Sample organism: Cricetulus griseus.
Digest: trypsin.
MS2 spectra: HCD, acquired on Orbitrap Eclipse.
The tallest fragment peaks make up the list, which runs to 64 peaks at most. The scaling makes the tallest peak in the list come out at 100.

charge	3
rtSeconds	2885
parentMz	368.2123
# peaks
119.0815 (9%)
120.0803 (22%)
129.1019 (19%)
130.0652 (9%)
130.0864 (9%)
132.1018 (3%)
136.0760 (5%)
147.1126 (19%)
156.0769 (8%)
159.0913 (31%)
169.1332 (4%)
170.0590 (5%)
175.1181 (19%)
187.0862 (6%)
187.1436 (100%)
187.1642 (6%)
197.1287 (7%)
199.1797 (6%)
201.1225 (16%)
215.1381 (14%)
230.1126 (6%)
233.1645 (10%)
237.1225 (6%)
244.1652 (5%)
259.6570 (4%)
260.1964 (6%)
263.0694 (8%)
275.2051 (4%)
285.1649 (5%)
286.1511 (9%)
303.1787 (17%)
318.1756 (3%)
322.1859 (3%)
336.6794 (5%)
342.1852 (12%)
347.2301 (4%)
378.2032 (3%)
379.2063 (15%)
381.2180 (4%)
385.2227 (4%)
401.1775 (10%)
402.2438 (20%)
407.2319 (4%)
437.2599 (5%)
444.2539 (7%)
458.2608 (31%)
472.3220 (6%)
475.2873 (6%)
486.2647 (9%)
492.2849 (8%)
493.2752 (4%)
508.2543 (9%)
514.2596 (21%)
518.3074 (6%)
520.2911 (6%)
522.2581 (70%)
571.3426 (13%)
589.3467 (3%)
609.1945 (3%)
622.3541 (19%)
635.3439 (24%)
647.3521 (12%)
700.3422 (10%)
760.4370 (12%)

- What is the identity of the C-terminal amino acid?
  K, lysine.

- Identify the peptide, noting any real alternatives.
  TQILEGWKK (99%)

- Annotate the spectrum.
  147.1126 y1 +K | 275.2051 y2 +K | 518.3074 y4 +GW | 259.6570 y4++ | 647.3521 y5 +E | 760.4370 y6 +L | 437.2599 y7++ +I | 230.1126 b2 +TQ | 129.1019 y1-H2O | 130.0864 y1-NH3 | 444.2539 y3-NH3 | 492.2849 y8-H2O++ | 159.0913 Imm-W
Further peaks fit a co-eluting peptide: DRELWVQR, 3+, precursor 367.86. Ions: 175.1181 y1 | 303.1787 y2 | 401.1775 b3 | 402.2438 y3 | 514.2596 b4 | 700.3422 b5